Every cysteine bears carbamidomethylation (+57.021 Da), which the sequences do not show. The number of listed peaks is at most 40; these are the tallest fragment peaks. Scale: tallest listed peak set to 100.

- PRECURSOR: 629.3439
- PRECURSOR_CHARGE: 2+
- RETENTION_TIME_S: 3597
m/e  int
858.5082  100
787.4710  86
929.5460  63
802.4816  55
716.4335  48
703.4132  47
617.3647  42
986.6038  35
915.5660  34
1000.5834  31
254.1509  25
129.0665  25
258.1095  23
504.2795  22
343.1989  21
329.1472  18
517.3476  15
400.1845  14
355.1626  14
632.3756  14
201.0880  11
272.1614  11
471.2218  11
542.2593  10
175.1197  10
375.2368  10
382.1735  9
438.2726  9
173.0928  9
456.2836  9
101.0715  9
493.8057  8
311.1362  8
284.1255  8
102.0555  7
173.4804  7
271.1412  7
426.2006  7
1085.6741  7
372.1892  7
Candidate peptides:
1. GAEAAAAVLETVR	almost certain
PTMs: none; Precursor error: +0.6 ppm; Explained intensity: 62%; Bonds covered: 10 of 12; Protein: 6,7-dimethyl-8-ribityllumazine synthase (ribH, P61940); Residues: 139-151; Organism: Nitratidesulfovibrio vulgaris; Observed mass: 1256.673 Da
What each peak is: 175.12 is y1 +R; 375.24 is y3 +TV; 504.28 is y4 +E; 617.36 is y5 +L; 716.43 is y6 +V; 787.47 is y7 +A; 858.51 is y8 +A; 929.55 is y9 +A; 1000.58 is y10 +A; 129.07 is b2 +GA; 258.11 is b3 +E; 329.15 is b4 +A; 400.18 is b5 +A; 471.22 is b6 +A; 542.26 is b7 +A; 311.14 is b4-18; 382.17 is b5-18; 101.07 is a2; 372.19 is a5; 201.09 is int(AE); 102.06 is Imm-E
Likely co-fragmented peptide: ATVALVADTLRK, 2+, precursor 629.38. Ions: 173.09 is b2; 272.16 is b3; 343.20 is b4; 456.28 is b5; 517.35 is y4; 632.38 is y5; 703.41 is y6; 802.48 is y7; 915.57 is y8; 986.60 is y9; 1085.67 is y10

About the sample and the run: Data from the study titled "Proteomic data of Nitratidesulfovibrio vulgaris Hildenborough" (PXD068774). Sample species: Nitratidesulfovibrio vulgaris str. Hildenborough. Sample conditions: strain: Hildenborough DSM 644; material: whole cell pellet; treatment: no sulfamethoxazole; dose: 0 µM; medium: hydrogen, acetate, sulfate; time: day 31, late stationary phase; extract: tryptic digest of crude extract. Digestion enzyme: trypsin. The mass spectrometer used was Orbitrap Fusion, with HCD as the fragmentation method.